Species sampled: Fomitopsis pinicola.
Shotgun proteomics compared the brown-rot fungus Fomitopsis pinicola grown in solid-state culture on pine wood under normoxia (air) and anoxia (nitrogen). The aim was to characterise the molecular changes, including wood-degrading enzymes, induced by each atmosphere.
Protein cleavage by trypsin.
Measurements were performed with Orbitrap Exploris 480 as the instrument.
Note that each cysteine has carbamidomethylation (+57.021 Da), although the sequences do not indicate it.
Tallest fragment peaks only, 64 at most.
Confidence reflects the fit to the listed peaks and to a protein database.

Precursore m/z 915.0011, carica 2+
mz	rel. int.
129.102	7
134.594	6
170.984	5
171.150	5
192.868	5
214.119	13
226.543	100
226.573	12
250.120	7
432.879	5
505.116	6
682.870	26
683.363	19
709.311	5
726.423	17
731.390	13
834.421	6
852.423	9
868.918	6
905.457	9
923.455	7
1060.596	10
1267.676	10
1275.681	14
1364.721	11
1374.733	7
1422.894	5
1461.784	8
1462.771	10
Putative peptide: AAALQVNTTGAMGLANVVK [0.60]; alternatively another sequence or form [0.40]
Precursor neutral mass: 1827.988 Da
Annotated peaks: y11 1060.596; y13 +NT 1275.681; y14 +V 1374.733; b3 +AAA 214.119; y1-H2O 129.102